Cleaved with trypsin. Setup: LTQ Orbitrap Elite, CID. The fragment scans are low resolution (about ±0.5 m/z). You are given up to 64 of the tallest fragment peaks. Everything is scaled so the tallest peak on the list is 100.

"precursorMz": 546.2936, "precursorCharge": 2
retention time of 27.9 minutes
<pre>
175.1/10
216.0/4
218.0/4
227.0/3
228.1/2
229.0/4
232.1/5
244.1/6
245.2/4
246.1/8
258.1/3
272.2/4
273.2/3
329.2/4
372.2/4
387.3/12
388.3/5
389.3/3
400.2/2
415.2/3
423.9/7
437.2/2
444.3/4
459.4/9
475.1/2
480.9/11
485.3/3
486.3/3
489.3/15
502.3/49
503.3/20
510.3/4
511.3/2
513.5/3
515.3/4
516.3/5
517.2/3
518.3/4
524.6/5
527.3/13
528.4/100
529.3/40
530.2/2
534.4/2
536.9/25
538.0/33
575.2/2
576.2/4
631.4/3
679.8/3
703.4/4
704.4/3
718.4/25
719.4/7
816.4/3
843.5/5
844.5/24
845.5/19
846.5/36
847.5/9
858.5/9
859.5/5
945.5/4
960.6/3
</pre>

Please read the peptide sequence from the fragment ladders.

The neutral mass of the precursor (m/z 546.2936, 2+) is 1090.573 Da.

Reading from the C-terminal end, the y series starts at water plus a proton (19.018):
y ion 502.3: +483.3 = an unread stretch
y ion 631.4: +129.1 = E
y ion 718.4: +87.0 = S
y ion 846.5: +128.1 = K/Q
y ion 960.6: +114.1 = N
From the final y ion to the whole peptide (MH+): 131.0 = M

b ladder, starting at 1.007 for a proton, read from the N-terminus:
b2 246.1: +245.1 = maybe M + N; order not shown
b ion 703.4: +457.3 = an unread stretch
b ion 816.4: +113.0 = L/I
b ion 945.5: +129.1 = E
Subtracting water and the last b ion from MH+: 128.1 = K/Q

Given the precursor mass, the b ion at 703.4 and the y ion at 502.3 break bonds that are 113.1 apart: L/I

Matched peptide: MNKSELIEK. Calculated mass: 1090.569 Da. These steps cannot tell L from I or K from Q.

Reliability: very strong
Labelled peaks:
| m/z | ion |
|---|---|
| 502.3 | y4 |
| 631.4 | y5 +E |
| 718.4 | y6 +S |
| 846.5 | y7 +K |
| 960.6 | y8 +N |
| 480.9 | y8^2 |
| 246.1 | b2 +MN |
| 703.4 | b6 |
| 816.4 | b7 +I |
| 945.5 | b8 +E |
| 258.1 | y2-H2O |
| 372.2 | y3-NH3 |
| 485.3 | y4-NH3 |
| 229.0 | b2-NH3 |
| 444.3 | b4-NH3 |
| 218.0 | a2 |
| 503.3 | y4 iso1 |
| 719.4 | y6 iso1 |
| 847.5 | y7 iso1 |